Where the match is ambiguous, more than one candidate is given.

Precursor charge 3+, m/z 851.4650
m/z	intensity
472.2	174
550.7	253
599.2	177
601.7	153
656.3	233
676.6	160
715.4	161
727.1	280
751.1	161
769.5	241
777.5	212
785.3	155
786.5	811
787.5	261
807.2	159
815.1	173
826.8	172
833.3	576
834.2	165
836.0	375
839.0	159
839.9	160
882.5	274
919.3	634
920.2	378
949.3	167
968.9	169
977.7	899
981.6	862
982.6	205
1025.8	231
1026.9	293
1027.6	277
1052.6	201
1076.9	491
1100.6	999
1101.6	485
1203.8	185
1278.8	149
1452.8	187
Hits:
1. AIQDEVILVAADLTPSETAQLNLK: 90%
Mods: none | Monoisotopic mass: 2551.3745 Da | Precursor mass error: -0.5 ppm | Matched intensity: 54% | Bonds covered: 10 of 23 | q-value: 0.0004 | Protein match: Phosphoenolpyruvate-protein phosphotransferase (ptsI, P08839) | Measured neutral mass: 2551.373 Da
Fragment ions:
472.2	174	unknown
550.7	253	y10++
599.2	177	unknown
601.7	153	unknown
656.3	233	b6
676.6	160	b13++
715.4	161	y13++
727.1	280	b14++
751.1	161	y14++
769.5	241	b7
777.5	212	y15-H2O++
785.3	155	unknown
786.5	811	y15++
787.5	261	y7
807.2	159	unknown
815.1	173	unknown
826.8	172	unknown
833.3	576	unknown
834.2	165	unknown
836.0	375	y16++
839.0	159	unknown
839.9	160	unknown
882.5	274	b8
919.3	634	unknown
920.2	378	unknown
949.3	167	y18++
968.9	169	unknown
977.7	899	unknown
981.6	862	b9
982.6	205	b9 13C
1025.8	231	unknown
1026.9	293	unknown
1027.6	277	unknown
1052.6	201	b10
1076.9	491	unknown
1100.6	999	y10
1101.6	485	y10 13C
1203.8	185	b23++
1278.8	149	unknown
1452.8	187	b14

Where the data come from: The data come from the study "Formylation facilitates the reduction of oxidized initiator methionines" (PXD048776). Source organism: Escherichia coli. The study asks how formylation or acetylation of initiator methionines affects their oxidation and their enzymatic reduction by methionine sulfoxide reductases. These two runs appear to be in vitro assays of a formylated MobB N-terminal substrate reduced by MsrA or by MsrB. Sample details: method: C18 nanoLC, Orbitrap Fusion Lumos, positive mode, DDA CID. Proteins were cut into peptides with trypsin. Ion dissociation was performed by CID. MS2 resolution: low (0.5 m/z tolerance).